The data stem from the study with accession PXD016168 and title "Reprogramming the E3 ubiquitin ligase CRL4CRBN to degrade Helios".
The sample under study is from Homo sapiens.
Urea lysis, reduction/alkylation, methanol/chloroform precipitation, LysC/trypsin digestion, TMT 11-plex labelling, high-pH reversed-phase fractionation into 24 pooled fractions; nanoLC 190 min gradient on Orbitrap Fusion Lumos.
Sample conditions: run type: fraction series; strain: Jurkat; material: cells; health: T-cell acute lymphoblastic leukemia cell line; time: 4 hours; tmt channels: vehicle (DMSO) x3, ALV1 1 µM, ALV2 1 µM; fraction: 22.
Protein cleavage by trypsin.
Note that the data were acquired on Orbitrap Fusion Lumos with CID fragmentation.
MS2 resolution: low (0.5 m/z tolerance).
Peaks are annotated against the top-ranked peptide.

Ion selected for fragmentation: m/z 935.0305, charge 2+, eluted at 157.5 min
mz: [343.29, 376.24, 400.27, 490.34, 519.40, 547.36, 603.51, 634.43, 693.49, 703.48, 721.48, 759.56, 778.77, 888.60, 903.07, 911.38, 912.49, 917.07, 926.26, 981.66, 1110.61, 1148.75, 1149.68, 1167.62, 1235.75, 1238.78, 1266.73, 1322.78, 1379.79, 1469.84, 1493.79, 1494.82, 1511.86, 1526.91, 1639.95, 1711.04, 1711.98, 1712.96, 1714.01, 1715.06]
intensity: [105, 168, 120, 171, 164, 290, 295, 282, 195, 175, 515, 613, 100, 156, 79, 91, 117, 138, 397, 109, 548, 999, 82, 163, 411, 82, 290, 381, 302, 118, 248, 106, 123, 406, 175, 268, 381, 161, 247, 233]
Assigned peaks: {"376.24": "y1", "490.34": "y2", "603.51": "y3", "759.56": "y5", "888.60": "y6", "1148.75": "y8", "1235.75": "y9", "1322.78": "y10", "1469.84": "y11", "1526.91": "y12", "343.29": "b1", "400.27": "b2", "547.36": "b3", "634.43": "b4", "721.48": "b5", "981.66": "b7", "1110.61": "b8", "1167.62": "b9", "1266.73": "b10", "1379.79": "b11", "1493.79": "b12", "703.48": "b5-H2O", "519.40": "a3", "693.49": "a5", "926.26": "precursor-H2O++", "1494.82": "b12 isotope"}
Best candidate: (+229.16)-LGFSSPYEGVLNK(+229.16) (confident, 99%)
Mods: a TMT 6/10/11-plex tag on the N-terminus and a TMT 6/10/11-plex tag on K13
Theoretical neutral mass: 1868.0449 Da
Precursor mass error: +0.8 ppm
Matched intensity: 77%
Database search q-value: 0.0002
Species: Homo sapiens
Measured neutral mass: 1868.046 Da